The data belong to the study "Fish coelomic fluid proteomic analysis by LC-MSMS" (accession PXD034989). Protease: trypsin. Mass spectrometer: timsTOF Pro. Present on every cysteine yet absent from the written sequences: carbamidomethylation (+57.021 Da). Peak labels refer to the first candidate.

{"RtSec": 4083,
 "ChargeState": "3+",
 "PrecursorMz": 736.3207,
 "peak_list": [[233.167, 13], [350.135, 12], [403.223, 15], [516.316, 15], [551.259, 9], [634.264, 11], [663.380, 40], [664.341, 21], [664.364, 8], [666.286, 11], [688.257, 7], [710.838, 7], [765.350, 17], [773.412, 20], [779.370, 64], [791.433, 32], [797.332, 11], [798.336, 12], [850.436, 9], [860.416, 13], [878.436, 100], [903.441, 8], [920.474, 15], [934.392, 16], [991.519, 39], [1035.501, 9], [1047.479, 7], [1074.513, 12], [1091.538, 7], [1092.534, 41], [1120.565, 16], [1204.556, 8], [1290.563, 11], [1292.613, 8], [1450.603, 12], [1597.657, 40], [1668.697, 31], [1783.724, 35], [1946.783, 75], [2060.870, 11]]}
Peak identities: 233.167 (a_2); 350.135 (internal YDA); 634.264 (y_5); 797.332 (y_6); 798.336 (y_6 isotope); 934.392 (y_7); 1047.479 (y_8); 1290.563 (y_10); 1450.603 (y_11); 1597.657 (y_12); 1668.697 (y_13); 1783.724 (y_14); 1946.783 (y_15)
Best candidate: FIYDAFCENLHYNEDEK [high]
Mass error: +4.0 ppm | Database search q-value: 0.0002 | Protein: Complement C8 alpha chain (c8a, A0A8D0AGL3) | Observed mass: 2205.940 Da | Stretches of unproven order: F1-I2, E8-N9, N13-K17